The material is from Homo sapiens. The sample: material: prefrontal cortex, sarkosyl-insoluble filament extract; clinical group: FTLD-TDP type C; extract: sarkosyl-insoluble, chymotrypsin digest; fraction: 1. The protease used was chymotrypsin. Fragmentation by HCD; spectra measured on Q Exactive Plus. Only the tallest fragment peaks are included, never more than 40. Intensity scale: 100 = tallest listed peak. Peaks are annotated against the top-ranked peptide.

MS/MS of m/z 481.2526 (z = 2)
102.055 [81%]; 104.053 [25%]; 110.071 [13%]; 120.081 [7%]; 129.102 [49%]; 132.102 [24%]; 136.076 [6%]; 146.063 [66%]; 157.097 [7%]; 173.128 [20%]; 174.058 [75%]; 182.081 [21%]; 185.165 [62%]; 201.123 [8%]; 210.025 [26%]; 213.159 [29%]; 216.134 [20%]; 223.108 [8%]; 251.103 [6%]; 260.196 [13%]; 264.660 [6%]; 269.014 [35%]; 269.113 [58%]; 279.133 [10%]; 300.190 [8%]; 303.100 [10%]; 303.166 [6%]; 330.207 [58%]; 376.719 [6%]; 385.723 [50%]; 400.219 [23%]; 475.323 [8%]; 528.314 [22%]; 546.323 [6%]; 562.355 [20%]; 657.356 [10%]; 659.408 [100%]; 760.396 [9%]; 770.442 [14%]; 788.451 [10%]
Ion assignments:
132.102 y1
260.196 y2
475.323 y4
562.355 y5
659.408 y6
330.207 y6(2+)
788.451 y7
174.058 b1
303.100 b2
770.442 y7-H2O
385.723 y7-H2O(2+)
146.063 a1
216.134 internal-SK
303.166 internal-SSK
400.219 internal-PSSK
528.314 internal-PSSKK
102.055 imm E
104.053 imm M
Match: (ac)-MEPSSKKL
P(correct): 0.99
Molecular formula: C41H72N10O14S
Intensity explained: 60%
Backbone bonds with an ion: 6 of 7
Protein match: Solute carrier family 2, facilitated glucose transporter member 1 (SLC2A1, P11166)
Location: 1-8
Taxon: Homo sapiens
Precursor neutral mass: 960.491 Da
Order taken from the database: S5-K6